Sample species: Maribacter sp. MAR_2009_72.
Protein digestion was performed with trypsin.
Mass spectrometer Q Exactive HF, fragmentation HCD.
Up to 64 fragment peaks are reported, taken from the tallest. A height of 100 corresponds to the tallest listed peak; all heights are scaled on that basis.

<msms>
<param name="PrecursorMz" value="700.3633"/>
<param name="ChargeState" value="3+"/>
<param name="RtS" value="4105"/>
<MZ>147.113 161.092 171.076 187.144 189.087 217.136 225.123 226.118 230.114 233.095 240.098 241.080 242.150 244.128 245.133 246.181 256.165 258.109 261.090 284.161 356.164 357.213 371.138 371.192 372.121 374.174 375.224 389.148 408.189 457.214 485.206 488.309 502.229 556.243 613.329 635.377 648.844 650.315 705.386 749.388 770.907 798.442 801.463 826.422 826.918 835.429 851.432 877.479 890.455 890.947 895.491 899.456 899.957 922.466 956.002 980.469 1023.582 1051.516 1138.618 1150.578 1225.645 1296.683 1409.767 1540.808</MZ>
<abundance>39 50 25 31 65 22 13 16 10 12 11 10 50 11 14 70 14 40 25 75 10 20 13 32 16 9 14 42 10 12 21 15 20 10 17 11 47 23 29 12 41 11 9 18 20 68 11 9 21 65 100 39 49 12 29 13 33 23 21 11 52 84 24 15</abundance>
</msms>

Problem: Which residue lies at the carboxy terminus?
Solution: K = lysine.

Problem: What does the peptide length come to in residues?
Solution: It contains 18 residues.

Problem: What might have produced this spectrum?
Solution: STIQEMIASDKPYFLEVK (99%)

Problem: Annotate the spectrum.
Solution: 895.491 y(7), 1296.683 y(11), 284.161 b(3)-18, 246.181 y(2), 835.429 y(14)^2, 189.087 b(2), 890.947 y(15)-17^2, 1225.645 y(10), 161.092 a(2), 242.150 IQ internal, 899.957 y(15)^2+i, 648.844 y(11)^2, 389.148 QEM internal, 770.907 y(13)^2, 258.109 QE internal, 899.456 y(15)^2, 147.113 y(1), 1023.582 y(8), 371.192 IQE internal, 956.002 y(16)^2, 705.386 y(12)^2, 171.076 b(2)-18, 261.090 EM internal, 1409.767 y(12), 650.315 PYFLE internal, 217.136 MI-28 internal, 1138.618 y(9), 890.455 y(15)-18^2, 502.229 IQEM internal, 826.918 y(14)-17^2, 357.213 y(3)-18, 826.422 y(14)-18^2, 613.329 y(10)^2, 1540.808 y(13), 488.309 y(4), 245.133 MI internal, 375.224 y(3), 371.138 QEM-18 internal, 749.388 PYFLEV internal, 233.095 EM-28 internal, 635.377 y(5), 240.098 QE-18 internal, 244.128 DK internal, 798.442 y(6), 230.114 QE-28 internal, 356.164 EMI-18 internal, 408.189 PYF internal, 877.479 y(7)-18, 374.174 EMI internal

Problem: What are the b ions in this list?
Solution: b2.

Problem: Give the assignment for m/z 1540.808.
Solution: The m/z 1540.808 peak is y(13), meaning the last 13 residues (MIASDKPYFLEVK), charge 1+.

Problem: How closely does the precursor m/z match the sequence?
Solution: Referenced to the computed m/z of 700.3625, the error is +1.2 ppm.

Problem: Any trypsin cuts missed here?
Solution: No site was missed.